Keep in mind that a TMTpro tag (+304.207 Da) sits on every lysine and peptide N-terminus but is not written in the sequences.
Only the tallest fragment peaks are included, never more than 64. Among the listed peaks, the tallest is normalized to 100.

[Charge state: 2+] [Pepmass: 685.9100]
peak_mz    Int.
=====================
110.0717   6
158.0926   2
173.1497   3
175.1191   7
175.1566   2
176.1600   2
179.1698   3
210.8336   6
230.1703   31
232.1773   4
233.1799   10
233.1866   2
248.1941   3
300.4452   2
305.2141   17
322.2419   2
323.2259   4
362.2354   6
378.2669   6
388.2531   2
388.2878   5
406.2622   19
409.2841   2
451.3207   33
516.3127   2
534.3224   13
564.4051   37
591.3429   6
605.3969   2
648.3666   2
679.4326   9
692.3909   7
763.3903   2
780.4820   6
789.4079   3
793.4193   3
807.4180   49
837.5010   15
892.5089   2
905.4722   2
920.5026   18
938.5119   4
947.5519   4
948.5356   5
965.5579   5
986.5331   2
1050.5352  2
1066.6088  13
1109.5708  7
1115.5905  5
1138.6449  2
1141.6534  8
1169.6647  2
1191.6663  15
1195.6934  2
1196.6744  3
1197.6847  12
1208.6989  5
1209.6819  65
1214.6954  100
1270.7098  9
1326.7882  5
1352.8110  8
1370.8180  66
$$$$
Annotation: 451.3207 (y1), 564.4051 (y2), 679.4326 (y3), 780.4820 (y4), 837.5010 (y5), 965.5579 (y6), 406.2622 (b1), 534.3224 (b2), 591.3429 (b3), 692.3909 (b4), 807.4180 (b5), 920.5026 (b6), 947.5519 (y6-H2O), 948.5356 (y6-NH3), 516.3127 (b2-H2O), 789.4079 (b5-H2O), 378.2669 (a1), 892.5089 (a6), 1370.8180 (precursor), 305.2141 (cleaved tag)
Possible identities:
1) TQGTDLK	0.99
Mods: only the fixed ones | Chemical formula: C47[13C]14H105N11[15N]4O19 | Calculated monoisotopic mass: 1369.8062 Da | Error: -0.6 ppm | Share of listed intensity explained: 46% | Bond coverage: 6 of 6 | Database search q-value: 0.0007 | Measured neutral mass: 1369.805 Da

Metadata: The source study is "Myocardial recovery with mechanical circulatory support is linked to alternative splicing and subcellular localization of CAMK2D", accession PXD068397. The specimen is from Homo sapiens. Digestion protease: trypsin. Measured on Q Exactive HF-X. These are deconvoluted peaks, so an ion of higher charge, the precursor included, can appear at its 1+ m/z.